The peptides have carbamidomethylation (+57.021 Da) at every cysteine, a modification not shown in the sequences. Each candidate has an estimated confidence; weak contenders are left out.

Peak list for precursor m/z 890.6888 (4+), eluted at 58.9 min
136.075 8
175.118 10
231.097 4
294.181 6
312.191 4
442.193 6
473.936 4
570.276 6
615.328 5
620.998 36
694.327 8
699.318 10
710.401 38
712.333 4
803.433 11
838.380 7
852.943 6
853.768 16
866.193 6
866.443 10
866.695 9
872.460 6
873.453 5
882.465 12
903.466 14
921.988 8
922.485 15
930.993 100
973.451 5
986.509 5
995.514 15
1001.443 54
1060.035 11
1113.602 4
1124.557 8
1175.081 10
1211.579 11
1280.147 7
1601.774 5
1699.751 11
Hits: {"RS[+79.9663]SLGLSGYPLTEEEPGTGEPGPGGPYPRPLRR": 0.45, "RSS[+79.9663]LGLSGYPLTEEEPGTGEPGPGGPYPRPLRR": 0.40}
Precursor neutral mass: 3558.726 Da
Annotation (top candidate):
136.075: imm(Y)
175.118: y1
231.097: internal TE
294.181: internal PLT-H2O
312.191: internal PLT
442.193: internal PGTGE
473.936: y13^3+
570.276: internal PLTEE
620.998: y18^3+
694.327: b6
699.318: internal PLTEEE
710.401: y13^2+
712.333: b13-H2O^2+
803.433: y15^2+
838.380: b8
853.768: y24^3+
866.193: prec-H3PO4^4+
866.443: prec-H3PO4^4+ iso1
866.695: prec-H3PO4^4+ iso2
873.453: y17-H2O^2+
882.465: y17^2+
903.466: b9-H3PO4
921.988: y18-H2O^2+
922.485: y18-NH3^2+
930.993: y18^2+
973.451: a9
986.509: y19-H2O^2+
995.514: y19^2+
1001.443: b9
1060.035: y20^2+
1113.602: b11-H3PO4
1124.557: y21^2+
1175.081: y22^2+
1211.579: b11
1280.147: y24^2+
1601.774: b15-H3PO4
1699.751: b15

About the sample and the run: The sample originates from Homo sapiens. Conditions of this sample: strain: U2OS; material: cells; genotype: overexpression of TMEM55B-GFP; extract: GFP immunoprecipitation, gel bands. Enzymatic digestion was performed using trypsin. Measured on Orbitrap Fusion Lumos (HCD).